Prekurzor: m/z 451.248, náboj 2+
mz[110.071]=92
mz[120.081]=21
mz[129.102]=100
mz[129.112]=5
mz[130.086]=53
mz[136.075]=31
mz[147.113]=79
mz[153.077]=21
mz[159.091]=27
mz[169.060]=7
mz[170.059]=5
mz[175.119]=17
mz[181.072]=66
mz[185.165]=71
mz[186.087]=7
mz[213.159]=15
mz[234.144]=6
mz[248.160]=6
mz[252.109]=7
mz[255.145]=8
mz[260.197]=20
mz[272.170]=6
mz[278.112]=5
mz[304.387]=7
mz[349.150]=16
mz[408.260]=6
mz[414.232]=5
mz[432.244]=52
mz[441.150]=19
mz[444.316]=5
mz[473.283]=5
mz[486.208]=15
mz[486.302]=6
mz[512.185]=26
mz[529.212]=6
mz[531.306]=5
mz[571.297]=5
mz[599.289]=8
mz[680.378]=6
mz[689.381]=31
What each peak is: 147.113 = y1, 260.197 = y2, 444.316 = y4, 181.072 = b1, 529.212 = b4, 129.102 = y1-H2O, 130.086 = y1-NH3, 441.150 = b3-NH3, 512.185 = b4-NH3, 153.077 = a1, 278.112 = internal NY, 349.150 = internal NYA, 110.071 = H immonium, 136.075 = Y immonium
Proposed sequence: (+43.01)-HNYALLK
Match confidence: strong, 90%
Modifications: carbamylation on the N-terminus
Monoisotopic mass: 900.4818 Da
Measured neutral mass: 900.481 Da

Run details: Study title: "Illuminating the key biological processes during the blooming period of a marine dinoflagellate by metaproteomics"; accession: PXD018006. organism=Prorocentrum donghaiense. Experimental condition: material: cells (field phytoplankton); setting: coastal sea, dinoflagellate bloom area; extract: tryptic peptides, high-pH reversed-phase fraction. The digestion used trypsin. Fragmentation by HCD; spectra measured on Q Exactive HF.